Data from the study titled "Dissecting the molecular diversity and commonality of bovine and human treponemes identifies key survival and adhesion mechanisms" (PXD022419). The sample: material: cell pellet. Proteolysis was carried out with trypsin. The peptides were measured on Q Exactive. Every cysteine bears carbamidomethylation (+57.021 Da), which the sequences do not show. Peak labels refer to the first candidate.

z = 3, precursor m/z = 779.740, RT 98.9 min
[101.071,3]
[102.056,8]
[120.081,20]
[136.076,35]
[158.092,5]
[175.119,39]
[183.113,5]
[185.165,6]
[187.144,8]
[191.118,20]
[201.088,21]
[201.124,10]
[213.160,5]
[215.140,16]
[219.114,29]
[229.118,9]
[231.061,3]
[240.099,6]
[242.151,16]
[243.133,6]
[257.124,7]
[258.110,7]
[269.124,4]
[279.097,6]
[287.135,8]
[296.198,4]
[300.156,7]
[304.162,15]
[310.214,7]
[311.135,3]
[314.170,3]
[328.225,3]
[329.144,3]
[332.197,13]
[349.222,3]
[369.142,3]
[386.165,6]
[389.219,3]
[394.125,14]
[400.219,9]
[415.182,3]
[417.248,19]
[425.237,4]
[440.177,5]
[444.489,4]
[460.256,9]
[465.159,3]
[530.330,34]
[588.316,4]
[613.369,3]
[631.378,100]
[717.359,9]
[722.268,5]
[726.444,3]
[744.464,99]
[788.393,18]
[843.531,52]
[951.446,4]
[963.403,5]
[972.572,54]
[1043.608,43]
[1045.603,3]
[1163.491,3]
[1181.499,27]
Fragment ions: y1 = 175.119, y2 = 304.162, y3 = 417.248, y4 = 530.330, y5 = 631.378, y6 = 744.464, y7 = 843.531, y8 = 972.572, y9 = 1043.608, b2 = 219.114, b3 = 332.197, b4 = 460.256, b5 = 588.316, b6 = 717.359, b7 = 788.393, b10 = 1181.499, y1-NH3 = 158.092, y2-NH3 = 287.135, y3-NH3 = 400.219, y5-H2O = 613.369, y6-H2O = 726.444, b10-H2O = 1163.491, a2 = 191.118, int VI-CO = 185.165, int IT-CO = 187.144, int EA = 201.088, int DL-CO = 201.124, int VI = 213.160, int IT = 215.140, int DL = 229.118, int DD = 231.061, int QE-H2O = 240.099, int LQ = 242.151, int LE = 243.133, int QQ = 257.124, int QE = 258.110, int YD = 279.097, int DLA = 300.156, int ITI-H2O = 310.214, int QEA-H2O = 311.135, int LAE = 314.170, int ITI = 328.225, int QEA = 329.144, int QQE = 386.165, int FLQ = 389.219, int YDD = 394.125, int DDLA = 415.182, int AYDD = 465.159, imm(Q) = 101.071, imm(E) = 102.056, imm(F) = 120.081, imm(Y) = 136.076
Peptide call: AFLQQEAYDDLAEVITILER [secure, 99%]
Chemical formula: C105H165N25O35
Monoisotopic mass: 2336.1900 Da
Intensity explained: 95%
Bonds covered: 16 of 19
Protein: Cytochrome c-type biogenesis protein H TPR domain-containing protein (HMPREF9195_01788, A0AA87NQN6)
Position in protein: 446-465
Measured neutral mass: 2336.198 Da